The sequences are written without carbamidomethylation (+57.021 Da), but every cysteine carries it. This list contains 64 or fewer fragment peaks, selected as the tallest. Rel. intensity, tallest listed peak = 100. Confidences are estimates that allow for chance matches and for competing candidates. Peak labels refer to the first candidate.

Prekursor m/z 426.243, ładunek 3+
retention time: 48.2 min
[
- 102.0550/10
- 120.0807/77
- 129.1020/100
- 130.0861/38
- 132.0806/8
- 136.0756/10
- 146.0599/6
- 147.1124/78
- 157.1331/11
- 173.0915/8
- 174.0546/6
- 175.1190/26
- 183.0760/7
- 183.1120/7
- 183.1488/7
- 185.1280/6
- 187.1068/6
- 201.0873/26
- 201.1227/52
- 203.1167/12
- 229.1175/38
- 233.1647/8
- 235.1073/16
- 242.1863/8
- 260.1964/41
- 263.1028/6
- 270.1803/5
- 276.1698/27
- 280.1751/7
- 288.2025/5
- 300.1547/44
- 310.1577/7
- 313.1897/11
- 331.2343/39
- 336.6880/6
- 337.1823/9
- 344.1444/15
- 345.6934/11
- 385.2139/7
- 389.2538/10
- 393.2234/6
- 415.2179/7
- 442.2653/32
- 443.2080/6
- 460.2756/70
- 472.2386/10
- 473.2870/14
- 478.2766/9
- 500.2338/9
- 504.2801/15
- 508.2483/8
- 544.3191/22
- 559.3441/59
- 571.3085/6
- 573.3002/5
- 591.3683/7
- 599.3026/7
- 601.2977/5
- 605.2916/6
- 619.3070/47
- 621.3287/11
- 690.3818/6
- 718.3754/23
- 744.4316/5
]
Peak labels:
y1 147.1124
y2 260.1964
y3 331.2343
y4 460.2756
y5 559.3441
y5^2+ 280.1751
b2 242.1863
b3 389.2538
b4 504.2801
b5 619.3070
b5^2+ 310.1577
b6 718.3754
y1-H2O 129.1020
y1-NH3 130.0861
y4-H2O 442.2653
b5-H2O 601.2977
a6 690.3818
internal AI-CO 157.1331
internal Q(+0.98)A-CO 173.0915
internal AI 185.1280
internal Q(+0.98)A 201.0873
internal VQ(+0.98)-CO 201.1227
internal VQ(+0.98) 229.1175
internal FD-CO 235.1073
internal FD 263.1028
internal KF 276.1698
internal VQ(+0.98)A 300.1547
imm F 120.0807
Top candidate: IKFDDVVQ(+0.98)AIK
Chance of being right: 0.99
Calculated monoisotopic mass: 1275.7075 Da
Share of listed intensity explained: 74%
Protein match: 1-phosphatidylinositol 4,5-bisphosphate phosphodiesterase gamma-2 (PLCG2, P16885)
Taxon: Homo sapiens

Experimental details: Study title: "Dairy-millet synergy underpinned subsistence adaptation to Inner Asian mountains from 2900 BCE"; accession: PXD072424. Organism(s): Homo sapiens. Recorded for this sample: material: dental calculus; extract: EDTA demineralization, FASP tryptic digest. Proteolysis was carried out with trypsin. Measurements were performed with Q Exactive HF as the instrument.